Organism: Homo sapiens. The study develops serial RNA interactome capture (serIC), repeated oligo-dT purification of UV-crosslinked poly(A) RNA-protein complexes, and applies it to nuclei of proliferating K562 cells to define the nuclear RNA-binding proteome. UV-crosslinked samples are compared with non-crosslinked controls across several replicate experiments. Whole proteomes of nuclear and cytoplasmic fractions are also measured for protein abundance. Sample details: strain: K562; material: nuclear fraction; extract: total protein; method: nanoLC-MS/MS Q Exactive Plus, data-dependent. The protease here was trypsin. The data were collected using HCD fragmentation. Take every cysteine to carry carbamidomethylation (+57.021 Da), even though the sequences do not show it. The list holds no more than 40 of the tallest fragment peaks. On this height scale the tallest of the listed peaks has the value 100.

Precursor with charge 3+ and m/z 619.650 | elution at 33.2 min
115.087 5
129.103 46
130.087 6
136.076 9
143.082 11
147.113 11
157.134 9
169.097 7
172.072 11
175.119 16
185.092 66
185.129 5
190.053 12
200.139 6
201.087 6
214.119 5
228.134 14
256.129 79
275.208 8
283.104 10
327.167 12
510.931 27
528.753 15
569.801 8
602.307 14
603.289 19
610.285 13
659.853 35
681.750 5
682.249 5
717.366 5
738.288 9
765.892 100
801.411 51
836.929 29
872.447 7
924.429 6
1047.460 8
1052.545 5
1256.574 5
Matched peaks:
115.087,internal AA-CO
129.103,y1-H2O
130.087,y1-NH3
143.082,internal AA
147.113,y1
169.097,internal AP
185.092,b2
214.119,internal AAA
228.134,a3
256.129,b3
275.208,y2
327.167,b4
659.853,y11 2+
717.366,y12 2+
765.892,y13 2+
801.411,y14 2+
836.929,y15 2+
872.447,y16 2+
Possible sequences:
* (ac)-AAAAPDSRVSEEENLKK [0.99]
PTMs: acetylation on the N-terminus | Molecular formula: C77H129N23O30 | Monoisotopic mass: 1855.9276 Da | Matched intensity: 69% | From protein: RRP15-like protein (RRP15, Q9Y3B9) | Position in protein: 2-18 | Order not fixed by the main ion series: S7-L15